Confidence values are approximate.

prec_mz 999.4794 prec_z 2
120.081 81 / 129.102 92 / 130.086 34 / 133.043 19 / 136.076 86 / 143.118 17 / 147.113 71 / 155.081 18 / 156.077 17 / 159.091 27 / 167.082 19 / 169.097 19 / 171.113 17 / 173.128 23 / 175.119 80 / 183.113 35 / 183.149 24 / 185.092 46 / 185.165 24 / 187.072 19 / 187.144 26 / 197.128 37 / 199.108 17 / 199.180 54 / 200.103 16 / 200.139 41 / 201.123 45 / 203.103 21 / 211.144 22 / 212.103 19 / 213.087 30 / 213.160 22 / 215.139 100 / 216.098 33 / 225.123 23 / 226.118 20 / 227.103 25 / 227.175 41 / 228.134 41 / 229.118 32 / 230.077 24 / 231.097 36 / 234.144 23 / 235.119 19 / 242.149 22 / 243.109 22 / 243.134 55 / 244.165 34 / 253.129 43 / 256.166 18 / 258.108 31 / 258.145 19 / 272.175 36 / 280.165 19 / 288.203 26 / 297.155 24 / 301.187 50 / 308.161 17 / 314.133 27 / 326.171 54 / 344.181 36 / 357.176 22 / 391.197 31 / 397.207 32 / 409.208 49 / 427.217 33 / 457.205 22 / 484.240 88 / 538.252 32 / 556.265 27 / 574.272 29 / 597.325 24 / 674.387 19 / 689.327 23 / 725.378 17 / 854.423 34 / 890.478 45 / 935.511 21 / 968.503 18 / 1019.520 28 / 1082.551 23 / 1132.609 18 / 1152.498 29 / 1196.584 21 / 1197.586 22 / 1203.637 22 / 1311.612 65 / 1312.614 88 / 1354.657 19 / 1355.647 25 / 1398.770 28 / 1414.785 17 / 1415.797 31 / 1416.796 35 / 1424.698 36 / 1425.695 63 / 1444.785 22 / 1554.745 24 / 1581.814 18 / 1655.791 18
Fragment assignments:
| m/z | ion |
|---|---|
| 147.113 | y1 |
| 397.207 | y3 |
| 484.240 | y4 |
| 597.325 | y5 |
| 725.378 | y6 |
| 854.423 | y7 |
| 1082.551 | y9 |
| 1196.584 | y10 |
| 1311.612 | y11 |
| 1424.698 | y12 |
| 243.134 | b2 |
| 344.181 | b3 |
| 574.272 | b5 |
| 129.102 | y1-H2O |
| 130.086 | y1-NH3 |
| 225.123 | b2-H2O |
| 326.171 | b3-H2O |
| 427.217 | b4-H2O |
| 556.265 | b5-H2O |
| 215.139 | a2 |
| 136.076 | imm Y |
| 1197.586 | y10 iso1 |
| 1312.614 | y11 iso1 |
| 1425.695 | y12 iso1 |
Rank 1: ELTTEIDNN[+0.9840]IEQISSYK - toss-up; alternatively ELTTEIDN[+0.9840]NIEQISSYK - long shot
The site of the modification is ambiguous.
Protein: Keratin, type I cytoskeletal 10 (KRT10, P13645); Residues: 346-362; Species: Homo sapiens

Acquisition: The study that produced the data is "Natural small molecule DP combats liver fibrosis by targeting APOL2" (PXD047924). The biological source of the sample is Homo sapiens. Recorded for this sample: strain: LX-2; material: hepatic stellate cell lysate (in vitro labeling); comparison: 10 µM DP-PT probe versus 10 µM DP-PT probe plus 50 µM DP. The digest was prepared with trypsin. MS2 spectra: HCD, acquired on Q Exactive.